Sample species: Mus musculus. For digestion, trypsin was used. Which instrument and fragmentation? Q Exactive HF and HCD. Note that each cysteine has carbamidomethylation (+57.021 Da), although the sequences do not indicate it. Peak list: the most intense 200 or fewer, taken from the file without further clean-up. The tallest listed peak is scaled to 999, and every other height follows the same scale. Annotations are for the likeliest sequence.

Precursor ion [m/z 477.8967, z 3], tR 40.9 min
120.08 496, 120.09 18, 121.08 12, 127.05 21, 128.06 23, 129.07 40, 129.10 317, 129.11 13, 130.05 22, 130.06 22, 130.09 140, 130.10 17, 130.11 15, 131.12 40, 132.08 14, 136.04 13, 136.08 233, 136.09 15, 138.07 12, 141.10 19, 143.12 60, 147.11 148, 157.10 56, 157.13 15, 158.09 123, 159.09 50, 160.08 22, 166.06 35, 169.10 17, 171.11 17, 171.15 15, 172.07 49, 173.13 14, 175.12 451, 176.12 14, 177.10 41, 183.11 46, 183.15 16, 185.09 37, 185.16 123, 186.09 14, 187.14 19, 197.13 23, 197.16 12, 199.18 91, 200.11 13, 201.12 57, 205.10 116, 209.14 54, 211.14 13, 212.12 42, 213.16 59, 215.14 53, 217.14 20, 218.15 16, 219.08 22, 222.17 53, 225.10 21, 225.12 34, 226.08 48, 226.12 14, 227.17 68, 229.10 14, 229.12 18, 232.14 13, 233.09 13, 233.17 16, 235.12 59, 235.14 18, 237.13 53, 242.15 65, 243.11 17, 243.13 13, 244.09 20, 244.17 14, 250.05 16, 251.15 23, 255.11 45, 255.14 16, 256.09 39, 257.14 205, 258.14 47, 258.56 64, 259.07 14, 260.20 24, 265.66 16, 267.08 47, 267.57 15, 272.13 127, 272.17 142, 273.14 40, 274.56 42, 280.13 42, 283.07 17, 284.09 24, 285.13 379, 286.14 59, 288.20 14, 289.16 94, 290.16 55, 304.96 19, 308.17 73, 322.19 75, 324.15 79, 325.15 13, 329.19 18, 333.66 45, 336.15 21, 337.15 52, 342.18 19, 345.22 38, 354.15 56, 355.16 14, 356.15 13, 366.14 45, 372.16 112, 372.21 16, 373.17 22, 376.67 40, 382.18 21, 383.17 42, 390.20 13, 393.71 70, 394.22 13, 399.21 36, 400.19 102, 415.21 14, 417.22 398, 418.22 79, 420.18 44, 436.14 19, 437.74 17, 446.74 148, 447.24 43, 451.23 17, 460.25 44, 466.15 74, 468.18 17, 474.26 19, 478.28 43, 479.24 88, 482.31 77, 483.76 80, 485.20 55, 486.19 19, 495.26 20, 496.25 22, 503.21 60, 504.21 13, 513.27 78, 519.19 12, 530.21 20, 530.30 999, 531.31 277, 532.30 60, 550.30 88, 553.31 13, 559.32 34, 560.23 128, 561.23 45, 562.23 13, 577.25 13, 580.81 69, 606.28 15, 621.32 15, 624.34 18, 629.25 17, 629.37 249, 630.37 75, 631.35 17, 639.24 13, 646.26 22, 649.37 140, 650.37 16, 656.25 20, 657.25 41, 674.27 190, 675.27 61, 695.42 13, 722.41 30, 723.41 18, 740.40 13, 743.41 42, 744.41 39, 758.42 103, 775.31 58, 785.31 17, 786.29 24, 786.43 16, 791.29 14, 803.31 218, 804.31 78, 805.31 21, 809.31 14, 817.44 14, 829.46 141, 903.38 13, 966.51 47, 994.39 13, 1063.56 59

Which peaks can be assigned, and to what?
| m/z | ion |
|---|---|
| 120.08 | Imm-F |
| 121.08 | Imm-F iso1 |
| 129.11 | Imm-R |
| 158.09 | y1-NH3+ |
| 172.07 | int(GN) |
| 175.12 | y1+ |
| 176.12 | y1+ iso1 |
| 185.16 | int(VL-CO) |
| 213.16 | int(VL) |
| 219.08 | int(SM) |
| 226.08 | int(NE-H2O) |
| 242.15 | int(LQ) |
| 243.11 | int(QN) |
| 244.09 | int(NE) |
| 257.14 | a2+ |
| 258.14 | a2+ iso1 |
| 265.66 | y4++ |
| 272.13 | y2-NH3+ |
| 273.14 | y2-NH3+ iso1 |
| 285.13 | b2+ |
| 286.14 | b2+ iso1 |
| 289.16 | y2+ |
| 354.15 | b3-H2O+ |
| 355.16 | b3-H2O+ iso1 |
| 372.16 | b3+ |
| 373.17 | b3+ iso1 |
| 399.21 | y3-H2O+ |
| 400.19 | y3-NH3+ |
| 417.22 | y3+ |
| 418.22 | y3+ iso1 |
| 485.20 | b4-H2O+ |
| 503.21 | b4+ |
| 513.27 | y4-NH3+ |
| 530.30 | y4+ |
| 531.31 | y4+ iso1 |
| 560.23 | b5+ |
| 561.23 | b5+ iso1 |
| 629.37 | y5+ |
| 630.37 | y5+ iso1 |
| 656.25 | b6-H2O+ |
| 657.25 | b6-NH3+ |
| 674.27 | b6+ |
| 675.27 | b6+ iso1 |
| 740.40 | y6-H2O+ |
| 758.42 | y6+ |
| 775.31 | a7+ |
| 786.29 | b7-NH3+ |
| 803.31 | b7+ |
| 804.31 | b7+ iso1 |

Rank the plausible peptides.
HFSMGNEVLQNR
Conf.: 99%

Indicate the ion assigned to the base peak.
m/z 530.30 is y4+: the last 4 residues (LQNR), charge 1+.

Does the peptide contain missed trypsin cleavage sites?
No.

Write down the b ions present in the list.
b2, b3, b4, b5, b6 and b7.